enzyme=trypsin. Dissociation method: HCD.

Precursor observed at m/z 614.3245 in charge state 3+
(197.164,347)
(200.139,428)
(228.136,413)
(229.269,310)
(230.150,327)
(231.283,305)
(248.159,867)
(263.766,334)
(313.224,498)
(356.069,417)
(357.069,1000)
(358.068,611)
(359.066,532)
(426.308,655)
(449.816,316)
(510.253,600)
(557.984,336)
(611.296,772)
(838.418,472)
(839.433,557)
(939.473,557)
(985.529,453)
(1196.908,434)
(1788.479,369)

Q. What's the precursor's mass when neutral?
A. By the relation M = (m/z − 1.00728) × 3, M is 1839.952 Da.

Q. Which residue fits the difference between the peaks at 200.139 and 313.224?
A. With a residue mass of 113.084, leucine or isoleucine (L/I) matches the gap of 113.085.

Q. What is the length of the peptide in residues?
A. A total of 17 residues.

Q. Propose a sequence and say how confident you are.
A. KAIISSNSTTNLTFDTK (secure)

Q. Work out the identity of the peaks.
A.
m/z 248.16: y2
m/z 510.25: y4
m/z 611.30: y5
m/z 838.42: y7
m/z 939.47: y8
m/z 200.14: b2
m/z 313.22: b3
m/z 426.31: b4
m/z 230.15: y2-H2O
m/z 985.53: b10-H2O
m/z 839.43: b16-NH3(2+)

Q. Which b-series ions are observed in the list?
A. b2, b3 and b4.

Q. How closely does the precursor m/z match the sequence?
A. theoretical_mz=614.3265; error=-3.3 ppm.

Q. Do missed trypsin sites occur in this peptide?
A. Missed cleavage count: 1; located after K1.